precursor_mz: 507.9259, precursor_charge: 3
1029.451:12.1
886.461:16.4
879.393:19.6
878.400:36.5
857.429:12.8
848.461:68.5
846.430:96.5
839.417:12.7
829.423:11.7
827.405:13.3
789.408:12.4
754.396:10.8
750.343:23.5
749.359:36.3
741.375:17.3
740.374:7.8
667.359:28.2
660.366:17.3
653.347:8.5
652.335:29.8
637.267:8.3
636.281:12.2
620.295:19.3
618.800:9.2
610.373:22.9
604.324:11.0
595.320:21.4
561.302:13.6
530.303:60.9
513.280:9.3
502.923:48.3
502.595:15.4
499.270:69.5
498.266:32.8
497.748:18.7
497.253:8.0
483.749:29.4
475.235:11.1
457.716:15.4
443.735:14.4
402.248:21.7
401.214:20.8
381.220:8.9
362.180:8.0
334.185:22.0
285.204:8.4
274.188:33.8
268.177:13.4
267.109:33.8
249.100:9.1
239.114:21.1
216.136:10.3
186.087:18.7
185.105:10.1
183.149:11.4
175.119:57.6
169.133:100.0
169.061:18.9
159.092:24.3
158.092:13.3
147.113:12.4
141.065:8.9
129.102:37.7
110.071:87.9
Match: ANEGSSKPVGPPPER - 0.99
Formula: C64H104N20O23
Calculated monoisotopic mass: 1520.7583 Da
Precursor error: -1.6 ppm
Explained intensity: 19%
Cleavages seen: 8 of 14
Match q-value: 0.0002
Precursor neutral mass: 1520.756 Da
Residues the ladder does not order: A1-N2, G4-K7, P8-V9, P13-E14
Fragment annotation: a2 = 158.092, b2-NH3 = 169.061, y1 = 175.119, b2 = 186.087, y3 = 401.214, y4 = 498.266, y5 = 595.320, y12^2+ = 604.324, y6 = 652.335, y8 = 848.461

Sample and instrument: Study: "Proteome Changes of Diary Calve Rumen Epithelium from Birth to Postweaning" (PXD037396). Organism: Bos taurus. Sample details: strain: Holstein; material: rumen epithelium. Enzyme: trypsin. The fragmentation method was HCD, and the measurements were made on Q Exactive HF.